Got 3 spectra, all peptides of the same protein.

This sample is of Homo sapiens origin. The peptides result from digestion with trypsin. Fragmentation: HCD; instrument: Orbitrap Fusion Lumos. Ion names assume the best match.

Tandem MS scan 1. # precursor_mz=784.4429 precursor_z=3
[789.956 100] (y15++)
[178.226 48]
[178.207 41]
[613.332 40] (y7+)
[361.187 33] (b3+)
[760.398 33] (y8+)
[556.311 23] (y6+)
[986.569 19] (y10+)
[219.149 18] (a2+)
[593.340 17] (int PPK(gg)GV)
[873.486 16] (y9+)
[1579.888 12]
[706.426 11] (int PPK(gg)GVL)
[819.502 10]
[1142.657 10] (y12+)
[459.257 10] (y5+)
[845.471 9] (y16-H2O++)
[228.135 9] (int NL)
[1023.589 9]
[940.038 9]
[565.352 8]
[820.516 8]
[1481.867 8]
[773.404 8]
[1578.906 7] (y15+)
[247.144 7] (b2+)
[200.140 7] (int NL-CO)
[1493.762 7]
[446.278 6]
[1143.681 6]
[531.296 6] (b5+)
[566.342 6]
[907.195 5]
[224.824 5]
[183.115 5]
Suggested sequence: FVNLGIEPPK(gg)GVLLFGPPGTGK - 0.99

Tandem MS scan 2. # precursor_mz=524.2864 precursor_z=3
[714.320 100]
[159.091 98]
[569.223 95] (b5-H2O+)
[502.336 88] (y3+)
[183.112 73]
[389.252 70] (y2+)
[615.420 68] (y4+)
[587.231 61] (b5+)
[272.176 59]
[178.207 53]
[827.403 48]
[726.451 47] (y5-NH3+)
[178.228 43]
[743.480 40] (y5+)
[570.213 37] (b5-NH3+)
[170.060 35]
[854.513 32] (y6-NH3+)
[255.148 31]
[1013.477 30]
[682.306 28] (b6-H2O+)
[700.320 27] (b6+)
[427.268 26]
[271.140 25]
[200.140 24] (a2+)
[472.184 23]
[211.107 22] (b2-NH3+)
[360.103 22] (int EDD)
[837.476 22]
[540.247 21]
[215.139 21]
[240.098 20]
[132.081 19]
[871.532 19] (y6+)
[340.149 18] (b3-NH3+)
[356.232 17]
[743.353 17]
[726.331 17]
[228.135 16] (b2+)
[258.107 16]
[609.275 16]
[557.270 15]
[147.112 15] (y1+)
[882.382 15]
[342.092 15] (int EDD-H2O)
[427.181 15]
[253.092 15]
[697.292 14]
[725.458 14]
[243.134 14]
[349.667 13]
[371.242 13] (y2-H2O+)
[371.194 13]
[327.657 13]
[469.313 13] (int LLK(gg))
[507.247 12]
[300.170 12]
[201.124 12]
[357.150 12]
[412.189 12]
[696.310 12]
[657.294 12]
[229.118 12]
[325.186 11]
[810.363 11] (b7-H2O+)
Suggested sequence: QVEDDIQQLLK(gg)K - 0.95

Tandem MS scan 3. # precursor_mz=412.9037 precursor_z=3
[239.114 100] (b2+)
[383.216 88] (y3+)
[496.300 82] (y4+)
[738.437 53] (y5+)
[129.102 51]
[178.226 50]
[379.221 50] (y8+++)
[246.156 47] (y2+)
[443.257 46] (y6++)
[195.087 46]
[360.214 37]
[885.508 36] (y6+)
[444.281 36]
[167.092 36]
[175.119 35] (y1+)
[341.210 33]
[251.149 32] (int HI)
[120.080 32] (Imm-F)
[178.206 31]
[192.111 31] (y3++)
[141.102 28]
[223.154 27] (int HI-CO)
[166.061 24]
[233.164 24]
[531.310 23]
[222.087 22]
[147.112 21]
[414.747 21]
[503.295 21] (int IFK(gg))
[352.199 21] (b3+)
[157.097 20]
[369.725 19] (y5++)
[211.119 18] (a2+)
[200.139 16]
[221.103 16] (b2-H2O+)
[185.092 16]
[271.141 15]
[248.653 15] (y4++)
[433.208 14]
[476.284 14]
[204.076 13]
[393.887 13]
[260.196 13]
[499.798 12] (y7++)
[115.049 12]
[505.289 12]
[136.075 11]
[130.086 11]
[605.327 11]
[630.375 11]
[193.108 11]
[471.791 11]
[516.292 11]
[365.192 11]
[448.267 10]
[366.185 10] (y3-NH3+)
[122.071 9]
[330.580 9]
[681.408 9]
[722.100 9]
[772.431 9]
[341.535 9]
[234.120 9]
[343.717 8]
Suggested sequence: THIFK(gg)IHAR - 0.99

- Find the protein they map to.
  26S proteasome regulatory subunit 7 (PSMC2, P35998).

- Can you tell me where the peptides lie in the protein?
  QVEDDIQQLLKK (47-58), FVNLGIEPPKGVLLFGPPGTGK (201-222), THIFKIHAR (352-360).

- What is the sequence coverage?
  Covered: 43 of 433 residues = 10%.